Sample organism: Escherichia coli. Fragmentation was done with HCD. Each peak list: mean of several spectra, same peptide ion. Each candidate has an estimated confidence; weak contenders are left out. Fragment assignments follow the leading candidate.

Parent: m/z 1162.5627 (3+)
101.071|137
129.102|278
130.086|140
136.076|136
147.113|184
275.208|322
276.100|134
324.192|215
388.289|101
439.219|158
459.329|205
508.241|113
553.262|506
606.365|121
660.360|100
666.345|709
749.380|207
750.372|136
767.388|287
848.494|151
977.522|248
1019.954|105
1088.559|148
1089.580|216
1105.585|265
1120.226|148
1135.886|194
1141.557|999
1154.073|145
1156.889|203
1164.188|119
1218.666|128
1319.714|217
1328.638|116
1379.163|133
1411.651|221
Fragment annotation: 666.345: b6; 553.262: b5; 275.208: y2; 767.388: b7; 129.102: y1-H2O; 1105.585: y9; 977.522: y8; 1319.714: y11; 324.192: b3; 749.380: b7-H2O; 459.329: y4; 1156.889: precursor-NH3 3+; 147.113: y1; 439.219: b4; 848.494: y7; 1088.559: y9-NH3; 130.086: y1-NH3; 101.071: Q immonium; 136.076: Y immonium; 750.372: b7-NH3; 276.100: M[+15.9949]Q internal; 1218.666: y10; 606.365: y5; 388.289: y3; 660.360: y11 2+
Candidates:
1) Q[-17.0265]VLDNLTMEKSDLEM[+15.9949]QYETLQEELM[+15.9949]ALKK [80%]
2) Q[-17.0265]VLDNLTM[+15.9949]EKSDLEMQYETLQEELM[+15.9949]ALKK [15%]